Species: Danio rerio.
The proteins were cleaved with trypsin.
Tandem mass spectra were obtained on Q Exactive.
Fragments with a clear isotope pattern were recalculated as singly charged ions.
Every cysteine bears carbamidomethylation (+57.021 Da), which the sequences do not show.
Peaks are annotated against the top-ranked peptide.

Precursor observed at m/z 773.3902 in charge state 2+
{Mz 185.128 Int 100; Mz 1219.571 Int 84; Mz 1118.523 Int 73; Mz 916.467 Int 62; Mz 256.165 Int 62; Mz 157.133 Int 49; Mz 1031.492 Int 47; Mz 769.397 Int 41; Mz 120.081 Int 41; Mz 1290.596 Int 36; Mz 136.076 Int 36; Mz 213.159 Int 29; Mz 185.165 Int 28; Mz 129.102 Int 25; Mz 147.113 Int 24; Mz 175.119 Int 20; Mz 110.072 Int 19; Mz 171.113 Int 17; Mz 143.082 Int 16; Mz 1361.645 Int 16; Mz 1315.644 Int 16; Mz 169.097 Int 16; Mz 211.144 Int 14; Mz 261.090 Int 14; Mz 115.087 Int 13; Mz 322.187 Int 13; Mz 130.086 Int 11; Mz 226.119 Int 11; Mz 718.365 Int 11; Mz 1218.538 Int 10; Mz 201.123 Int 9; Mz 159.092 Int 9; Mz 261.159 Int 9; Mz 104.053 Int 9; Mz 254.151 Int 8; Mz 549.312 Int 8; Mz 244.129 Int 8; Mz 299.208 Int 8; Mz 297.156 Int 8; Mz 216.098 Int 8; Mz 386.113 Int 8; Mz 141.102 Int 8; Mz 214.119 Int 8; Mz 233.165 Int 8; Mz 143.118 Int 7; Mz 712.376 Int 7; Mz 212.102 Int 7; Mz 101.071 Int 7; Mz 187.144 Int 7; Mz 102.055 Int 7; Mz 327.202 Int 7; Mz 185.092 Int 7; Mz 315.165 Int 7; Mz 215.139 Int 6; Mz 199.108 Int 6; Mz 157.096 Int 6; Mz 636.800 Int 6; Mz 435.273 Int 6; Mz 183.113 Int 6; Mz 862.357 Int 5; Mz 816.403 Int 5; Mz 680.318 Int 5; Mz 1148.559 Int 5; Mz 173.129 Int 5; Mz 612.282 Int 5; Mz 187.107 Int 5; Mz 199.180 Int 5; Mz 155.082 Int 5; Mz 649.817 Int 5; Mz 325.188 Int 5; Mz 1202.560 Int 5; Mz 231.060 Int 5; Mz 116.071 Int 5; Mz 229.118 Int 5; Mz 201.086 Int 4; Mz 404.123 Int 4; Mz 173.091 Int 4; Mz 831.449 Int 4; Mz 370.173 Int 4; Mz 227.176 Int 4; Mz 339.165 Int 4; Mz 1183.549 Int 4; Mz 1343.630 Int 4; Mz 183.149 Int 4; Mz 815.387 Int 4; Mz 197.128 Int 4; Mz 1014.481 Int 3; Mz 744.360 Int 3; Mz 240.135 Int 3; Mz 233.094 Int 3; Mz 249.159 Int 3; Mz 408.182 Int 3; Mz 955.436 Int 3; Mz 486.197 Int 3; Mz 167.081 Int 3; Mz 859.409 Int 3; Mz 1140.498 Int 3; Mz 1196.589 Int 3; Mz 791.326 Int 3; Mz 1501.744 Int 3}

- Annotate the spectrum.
  175.119: y1, 322.187: y2, 435.273: y3, 549.312: y4, 712.376: y5, 769.397: y6, 916.467: y7, 1031.492: y8, 1118.523: y9, 1219.571: y10, 1361.645: y12, 185.128: b2, 256.165: b3, 327.202: b4, 636.800: y11-H2O++, 1343.630: y12-H2O, 157.133: a2, 299.208: a4, 115.087: AA-CO internal, 143.082: AA internal, 155.082: AT-H2O internal, 173.091: AT internal, 214.119: AAA internal, 226.119: AAT-H2O internal, 233.165: LF-CO internal, 244.129: AAT internal, 261.159: LF internal, 315.165: AAAT internal, 120.081: F immonium, 136.076: Y immonium

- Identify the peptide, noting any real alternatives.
  LAAATSDFGYNLFR
Certainty: 99%
Could also be: n/a

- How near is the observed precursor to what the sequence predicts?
  m/z (calc) = 773.3884; error = +2.3 ppm.